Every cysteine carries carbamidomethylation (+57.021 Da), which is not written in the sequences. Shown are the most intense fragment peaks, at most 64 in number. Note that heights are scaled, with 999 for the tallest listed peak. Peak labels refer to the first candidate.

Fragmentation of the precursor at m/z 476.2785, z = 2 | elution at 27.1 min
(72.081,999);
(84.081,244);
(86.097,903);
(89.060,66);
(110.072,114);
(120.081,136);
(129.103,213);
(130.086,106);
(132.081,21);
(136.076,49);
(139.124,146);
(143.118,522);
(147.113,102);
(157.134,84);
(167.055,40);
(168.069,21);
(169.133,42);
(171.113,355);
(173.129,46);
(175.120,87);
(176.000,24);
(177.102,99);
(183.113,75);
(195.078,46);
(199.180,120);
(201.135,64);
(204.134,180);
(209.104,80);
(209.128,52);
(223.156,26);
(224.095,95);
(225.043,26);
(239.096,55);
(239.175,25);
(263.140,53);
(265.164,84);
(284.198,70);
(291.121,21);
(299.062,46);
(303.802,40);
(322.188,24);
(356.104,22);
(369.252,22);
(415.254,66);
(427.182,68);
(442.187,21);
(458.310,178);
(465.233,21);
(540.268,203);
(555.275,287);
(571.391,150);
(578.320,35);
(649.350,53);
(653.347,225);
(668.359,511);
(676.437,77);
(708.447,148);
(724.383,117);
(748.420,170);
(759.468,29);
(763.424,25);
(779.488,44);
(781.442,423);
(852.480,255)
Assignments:
- 147.11: y1+ +K
- 204.13: y2+ +G
- 442.19: y4+ +TD[Cation:Na]
- 555.28: y5+ +I
- 668.36: y6+ +I
- 781.44: y7+ +I
- 852.48: y8+ +A
- 171.11: b2+ +VA
- 284.20: b3+ +I
- 748.42: b7+
- 129.10: y1-H2O+
- 130.09: y1-NH3+
- 143.12: a2+
- 465.23: int(IITD[Cation:Na])
- 72.08: Imm-V
- 84.08: Imm-K-NH3
- 86.10: Imm-L/I
Candidate: VAIIITDGK, carrying a sodium ion in place of a proton (+21.982 Da) at an undetermined site
Chance of being right: 0.90
Taxon: Mus musculus

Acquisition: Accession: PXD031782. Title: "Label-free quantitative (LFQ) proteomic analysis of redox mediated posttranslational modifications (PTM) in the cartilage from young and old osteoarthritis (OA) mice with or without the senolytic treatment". Sample from Mus musculus. Sample conditions: strain: C57BL/6; material: knee joint cartilage; health: osteoarthritis (anterior cruciate ligament transection). Peptides were generated by digestion with trypsin. The instrument in this experiment was Q Exactive HF.